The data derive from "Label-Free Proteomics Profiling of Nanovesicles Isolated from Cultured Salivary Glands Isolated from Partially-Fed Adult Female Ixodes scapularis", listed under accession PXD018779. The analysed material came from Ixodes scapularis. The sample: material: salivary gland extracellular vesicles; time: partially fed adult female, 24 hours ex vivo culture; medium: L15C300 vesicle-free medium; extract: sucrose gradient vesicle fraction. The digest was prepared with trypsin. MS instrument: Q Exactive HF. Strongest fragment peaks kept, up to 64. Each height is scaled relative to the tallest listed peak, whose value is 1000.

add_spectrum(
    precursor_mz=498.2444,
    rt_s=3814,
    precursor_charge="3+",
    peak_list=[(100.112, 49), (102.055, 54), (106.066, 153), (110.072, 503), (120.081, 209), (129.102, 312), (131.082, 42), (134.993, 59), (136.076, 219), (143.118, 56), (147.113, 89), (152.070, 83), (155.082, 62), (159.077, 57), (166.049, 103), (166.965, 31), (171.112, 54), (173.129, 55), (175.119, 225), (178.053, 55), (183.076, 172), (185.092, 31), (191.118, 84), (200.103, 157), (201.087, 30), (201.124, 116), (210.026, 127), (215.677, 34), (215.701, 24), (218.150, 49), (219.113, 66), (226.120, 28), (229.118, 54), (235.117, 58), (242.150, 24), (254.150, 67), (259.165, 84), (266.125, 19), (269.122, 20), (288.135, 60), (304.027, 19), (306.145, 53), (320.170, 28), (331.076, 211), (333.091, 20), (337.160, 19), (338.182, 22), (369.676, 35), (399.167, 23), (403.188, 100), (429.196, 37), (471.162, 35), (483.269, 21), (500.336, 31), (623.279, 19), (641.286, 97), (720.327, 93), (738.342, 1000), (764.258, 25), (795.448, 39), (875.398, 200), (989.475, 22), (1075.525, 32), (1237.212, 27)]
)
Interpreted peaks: 102.06 (immonium E), 110.07 (immonium H), 120.08 (immonium F), 136.08 (immonium Y), 173.13 (internal-SI-CO), 175.12 (y1), 183.08 (b2-NH3), 185.09 (internal-PS), 191.12 (internal-AF-CO), 200.10 (b2), 201.12 (internal-SI), 219.11 (internal-AF), 235.12 (internal-HP), 269.12 (y4-NH3++), 288.14 (internal-AFS-H2O), 306.15 (internal-AFS), 320.17 (internal-SIH-H2O), 338.18 (internal-SIH), 369.68 (y6++), 429.20 (y7-H2O++), 623.28 (y5-H2O), 641.29 (y5), 720.33 (y6-H2O), 738.34 (y6), 875.40 (y7), 1075.53 (y9)
Suggested sequence: AQAFSIHPSYSER
P(correct): 0.99
PTMs: none
Calculated monoisotopic mass: 1491.7106 Da
Explained intensity: 61%
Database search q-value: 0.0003
Observed mass: 1491.711 Da